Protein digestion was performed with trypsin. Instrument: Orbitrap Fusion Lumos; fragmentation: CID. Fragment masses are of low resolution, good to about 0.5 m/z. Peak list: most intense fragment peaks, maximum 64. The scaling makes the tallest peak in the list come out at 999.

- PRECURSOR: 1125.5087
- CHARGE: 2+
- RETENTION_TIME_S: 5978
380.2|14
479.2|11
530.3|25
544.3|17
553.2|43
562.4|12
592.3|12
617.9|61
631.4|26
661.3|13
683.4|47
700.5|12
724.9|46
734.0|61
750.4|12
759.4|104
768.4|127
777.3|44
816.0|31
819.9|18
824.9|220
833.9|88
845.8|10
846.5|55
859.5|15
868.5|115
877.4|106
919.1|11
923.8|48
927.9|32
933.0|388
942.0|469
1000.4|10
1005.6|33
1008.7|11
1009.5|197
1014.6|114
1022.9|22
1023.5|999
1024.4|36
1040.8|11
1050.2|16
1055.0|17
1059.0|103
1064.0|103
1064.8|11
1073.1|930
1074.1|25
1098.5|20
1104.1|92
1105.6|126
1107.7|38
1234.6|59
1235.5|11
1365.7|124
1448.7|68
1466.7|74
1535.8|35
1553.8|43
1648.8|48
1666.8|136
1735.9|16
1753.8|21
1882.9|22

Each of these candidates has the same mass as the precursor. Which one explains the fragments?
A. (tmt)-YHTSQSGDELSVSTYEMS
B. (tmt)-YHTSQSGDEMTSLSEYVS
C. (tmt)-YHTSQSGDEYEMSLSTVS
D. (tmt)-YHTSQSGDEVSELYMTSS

Answer: B ((tmt)-YHTSQSGDEMTSLSEYVS).

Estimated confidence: 99%
Peaks accounted for: b2 = 530.3, b3 = 631.4, b5 = 846.5, b8 = 1105.6, b9 = 1234.6, b9 2+ = 617.9, b10 = 1365.7, b10 2+ = 683.4, b11 = 1466.7, b11 2+ = 734.0, b12 = 1553.8, b12 2+ = 777.3, b13 = 1666.8, b13 2+ = 833.9, b14 = 1753.8, b14 2+ = 877.4, b15 = 1882.9, b15 2+ = 942.0, b16 2+ = 1023.5, b17 2+ = 1073.1, b11-H2O = 1448.7, b12-H2O = 1535.8, b12-H2O 2+ = 768.4, b13-H2O = 1648.8, b13-H2O 2+ = 824.9, b15-H2O 2+ = 933.0, b16-H2O 2+ = 1014.6, b17-H2O 2+ = 1064.0, y8-NH3 or b14-H2O 2+ = 868.5, b9 isotope = 1235.5